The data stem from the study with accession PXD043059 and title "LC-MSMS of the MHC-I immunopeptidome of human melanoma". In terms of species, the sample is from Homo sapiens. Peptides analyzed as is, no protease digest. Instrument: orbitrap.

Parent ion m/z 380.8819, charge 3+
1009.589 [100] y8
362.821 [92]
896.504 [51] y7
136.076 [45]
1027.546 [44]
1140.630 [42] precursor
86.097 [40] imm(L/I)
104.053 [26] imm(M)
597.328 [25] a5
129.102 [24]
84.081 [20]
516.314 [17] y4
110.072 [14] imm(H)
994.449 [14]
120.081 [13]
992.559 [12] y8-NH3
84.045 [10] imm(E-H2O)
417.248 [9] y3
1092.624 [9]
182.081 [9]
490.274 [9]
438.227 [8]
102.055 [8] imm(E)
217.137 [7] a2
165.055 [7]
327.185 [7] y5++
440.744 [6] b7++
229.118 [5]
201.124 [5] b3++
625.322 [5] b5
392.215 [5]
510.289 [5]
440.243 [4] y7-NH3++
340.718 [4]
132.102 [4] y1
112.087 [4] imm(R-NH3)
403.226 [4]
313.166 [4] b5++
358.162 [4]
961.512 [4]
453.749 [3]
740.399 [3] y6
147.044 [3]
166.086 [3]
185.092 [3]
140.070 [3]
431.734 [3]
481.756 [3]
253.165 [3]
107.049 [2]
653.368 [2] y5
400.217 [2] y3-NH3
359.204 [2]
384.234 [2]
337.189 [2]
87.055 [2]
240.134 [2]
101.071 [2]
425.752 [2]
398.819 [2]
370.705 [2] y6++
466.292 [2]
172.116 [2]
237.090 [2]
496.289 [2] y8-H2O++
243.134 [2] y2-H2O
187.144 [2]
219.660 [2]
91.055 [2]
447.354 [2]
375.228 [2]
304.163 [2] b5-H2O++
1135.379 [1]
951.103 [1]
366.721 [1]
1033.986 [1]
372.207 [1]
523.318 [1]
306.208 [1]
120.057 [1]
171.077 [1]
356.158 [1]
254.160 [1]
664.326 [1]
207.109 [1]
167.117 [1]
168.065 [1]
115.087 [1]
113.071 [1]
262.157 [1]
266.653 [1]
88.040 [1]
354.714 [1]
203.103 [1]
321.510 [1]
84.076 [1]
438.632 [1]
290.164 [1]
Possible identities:
  MLRSHVREL, firm
Molecular formula: C48H85N17O13S
Theoretical neutral mass: 1139.6233 Da
Precursor error: +0.5 ppm
Matched intensity: 50%
Bond coverage: 8 of 8
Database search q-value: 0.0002
Species: Homo sapiens